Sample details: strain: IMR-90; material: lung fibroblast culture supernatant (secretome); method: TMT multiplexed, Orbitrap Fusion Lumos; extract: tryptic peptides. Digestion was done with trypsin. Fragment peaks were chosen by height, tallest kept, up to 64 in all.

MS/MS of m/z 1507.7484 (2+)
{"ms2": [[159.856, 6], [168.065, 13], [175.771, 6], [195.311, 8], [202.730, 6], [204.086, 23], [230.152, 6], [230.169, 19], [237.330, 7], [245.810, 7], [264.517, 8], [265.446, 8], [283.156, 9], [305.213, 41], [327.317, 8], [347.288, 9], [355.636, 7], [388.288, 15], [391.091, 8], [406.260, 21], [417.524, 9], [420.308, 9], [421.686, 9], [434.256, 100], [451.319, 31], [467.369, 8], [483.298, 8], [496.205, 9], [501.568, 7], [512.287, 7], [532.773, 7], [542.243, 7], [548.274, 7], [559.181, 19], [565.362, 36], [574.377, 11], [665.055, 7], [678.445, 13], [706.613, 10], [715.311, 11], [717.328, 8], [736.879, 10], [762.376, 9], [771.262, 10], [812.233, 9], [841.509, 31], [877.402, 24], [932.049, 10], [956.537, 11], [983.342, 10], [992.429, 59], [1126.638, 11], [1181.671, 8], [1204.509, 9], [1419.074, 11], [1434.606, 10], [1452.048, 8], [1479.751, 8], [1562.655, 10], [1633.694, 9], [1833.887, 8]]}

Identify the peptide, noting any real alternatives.
(tmtpro)-EPAC(cam)DDPDTEQAALAAVDYINK(tmtpro)
Estimated confidence: very high, 99%

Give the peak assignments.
{"451.32": "y1 +K(tmtpro)", "565.36": "y2 +N", "678.45": "y3 +I", "841.51": "y4 +Y", "956.54": "y5 +D", "1126.64": "y7 +AV", "434.26": "b1 +(tmtpro)-E", "762.38": "b4 +PAC(cam)", "877.40": "b5 +D", "992.43": "b6 +D", "1204.51": "b8 +PD", "1434.61": "b10 +TE", "1562.66": "b11 +Q", "1633.69": "b12 +A", "406.26": "a1", "391.09": "int C(cam)DD", "559.18": "int PAC(cam)DD", "305.21": "intact tag"}